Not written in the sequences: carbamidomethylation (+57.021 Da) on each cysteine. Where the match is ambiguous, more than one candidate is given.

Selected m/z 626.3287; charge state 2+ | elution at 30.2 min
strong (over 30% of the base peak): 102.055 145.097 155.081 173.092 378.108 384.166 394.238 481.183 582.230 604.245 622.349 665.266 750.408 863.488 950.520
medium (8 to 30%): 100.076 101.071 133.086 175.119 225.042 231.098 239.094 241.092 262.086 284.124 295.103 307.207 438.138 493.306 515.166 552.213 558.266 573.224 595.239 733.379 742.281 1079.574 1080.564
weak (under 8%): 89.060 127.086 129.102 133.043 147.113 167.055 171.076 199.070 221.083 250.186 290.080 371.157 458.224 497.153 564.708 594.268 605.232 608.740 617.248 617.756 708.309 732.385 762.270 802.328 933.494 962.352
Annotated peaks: y2 +PK(+6) 250.186; y3 +G 307.207; y4 +S 394.238; y5 +V 493.306; y6 +E 622.349; y7 +Q 750.408; y8 +L 863.488; y9 +S 950.520; y10 +E 1079.574; b2 +AT 173.092; y7-NH3 733.379; y9-NH3 933.494; b2-H2O 155.081; b3-H2O 284.124; b4-H2O 371.157; a2 145.097; int. ESLQ 458.224; imm Q 101.071; imm E 102.055
Peptide: ATESLQEVSGPK(+6)
Confidence: firm, 99%
PTMs: a heavy SILAC label on K12
Molecular formula: C46[13C]6H88N14O21
Theoretical neutral mass: 1250.6450 Da
Share of listed intensity explained: 44%
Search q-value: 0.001
Source protein: Oxidation resistance protein 1 (Oxr1, Q4KMM3)

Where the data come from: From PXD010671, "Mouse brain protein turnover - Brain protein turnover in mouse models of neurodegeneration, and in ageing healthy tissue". The sample under study is from Mus musculus. The sample: medium: heavy lysine (13C6-lysine) diet. enzyme=trypsin. Fragmentation: HCD; instrument: Q Exactive.